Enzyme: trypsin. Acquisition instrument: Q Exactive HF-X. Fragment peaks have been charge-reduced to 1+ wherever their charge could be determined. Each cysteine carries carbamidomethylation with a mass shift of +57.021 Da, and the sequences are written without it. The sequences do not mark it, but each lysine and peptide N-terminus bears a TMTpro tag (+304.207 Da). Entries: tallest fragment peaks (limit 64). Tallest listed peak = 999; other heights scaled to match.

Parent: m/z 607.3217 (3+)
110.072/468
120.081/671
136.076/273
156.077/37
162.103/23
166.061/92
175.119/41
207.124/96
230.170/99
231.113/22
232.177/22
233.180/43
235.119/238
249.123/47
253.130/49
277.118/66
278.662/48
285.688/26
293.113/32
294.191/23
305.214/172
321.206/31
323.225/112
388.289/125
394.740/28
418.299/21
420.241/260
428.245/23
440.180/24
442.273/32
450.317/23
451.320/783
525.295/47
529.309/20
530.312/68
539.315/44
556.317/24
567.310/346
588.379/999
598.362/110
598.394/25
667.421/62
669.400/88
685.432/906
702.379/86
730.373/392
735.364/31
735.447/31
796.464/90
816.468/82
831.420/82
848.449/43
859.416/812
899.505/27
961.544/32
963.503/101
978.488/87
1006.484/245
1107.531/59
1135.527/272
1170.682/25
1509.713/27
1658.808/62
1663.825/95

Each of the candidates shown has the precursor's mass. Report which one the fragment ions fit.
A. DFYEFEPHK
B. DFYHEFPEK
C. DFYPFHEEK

DFYEFEPHK, choice A.

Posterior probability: 99%
Assigned peaks:
y1 451.32
y2 588.38
y3 685.43
y5 961.54
b1 420.24
b2 567.31
b3 730.37
b4 859.42
b5 1006.48
b6 1135.53
y3-H2O 667.42
y4-H2O 796.46
a2 539.32
a3 702.38
a4 831.42
a5 978.49
a6 1107.53
internal PH-CO 207.12
internal PH 235.12
internal EF-CO 249.12
internal EF 277.12
internal YE 293.11
internal FYE 440.18
Imm-H 110.07
Imm-F 120.08
Imm-Y 136.08
tag ion 305.21